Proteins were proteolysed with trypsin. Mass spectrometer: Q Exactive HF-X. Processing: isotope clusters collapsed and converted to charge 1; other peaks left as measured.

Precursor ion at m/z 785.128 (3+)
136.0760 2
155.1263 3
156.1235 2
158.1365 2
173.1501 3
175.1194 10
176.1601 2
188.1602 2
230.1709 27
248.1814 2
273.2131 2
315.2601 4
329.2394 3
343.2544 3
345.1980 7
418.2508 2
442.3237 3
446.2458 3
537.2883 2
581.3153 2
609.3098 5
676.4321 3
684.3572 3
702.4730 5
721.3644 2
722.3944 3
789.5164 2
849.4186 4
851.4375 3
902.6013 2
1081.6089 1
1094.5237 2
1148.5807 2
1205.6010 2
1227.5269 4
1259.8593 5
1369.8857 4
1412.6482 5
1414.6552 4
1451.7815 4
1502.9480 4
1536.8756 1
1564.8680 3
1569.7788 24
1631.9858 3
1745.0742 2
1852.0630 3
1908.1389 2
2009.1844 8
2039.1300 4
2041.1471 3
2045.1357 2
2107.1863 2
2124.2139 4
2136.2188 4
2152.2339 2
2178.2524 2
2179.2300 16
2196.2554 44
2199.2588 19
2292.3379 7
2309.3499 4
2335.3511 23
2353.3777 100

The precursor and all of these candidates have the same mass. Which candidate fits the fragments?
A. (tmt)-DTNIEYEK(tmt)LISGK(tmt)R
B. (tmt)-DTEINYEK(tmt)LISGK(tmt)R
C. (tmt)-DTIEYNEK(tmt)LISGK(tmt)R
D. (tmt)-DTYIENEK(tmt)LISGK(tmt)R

D - (tmt)-DTYIENEK(tmt)LISGK(tmt)R.

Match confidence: 99%
Fragment ions:
136.0760: imm. Y
175.1194: y1+
230.1709: intact tag
345.1980: b1+
418.2508: a2+
446.2458: b2+
581.3153: a3+
609.3098: b3+
676.4321: y4+
722.3944: b4+
789.5164: y5+
851.4375: b5+
902.6013: y6+
1094.5237: b7+
1259.8593: y7+
1451.7815: b8+
1502.9480: y9+
1536.8756: a9+
1564.8680: b9+
1631.9858: y10+
1745.0742: y11+
1908.1389: y12+
2009.1844: y13+
2353.3777: prec+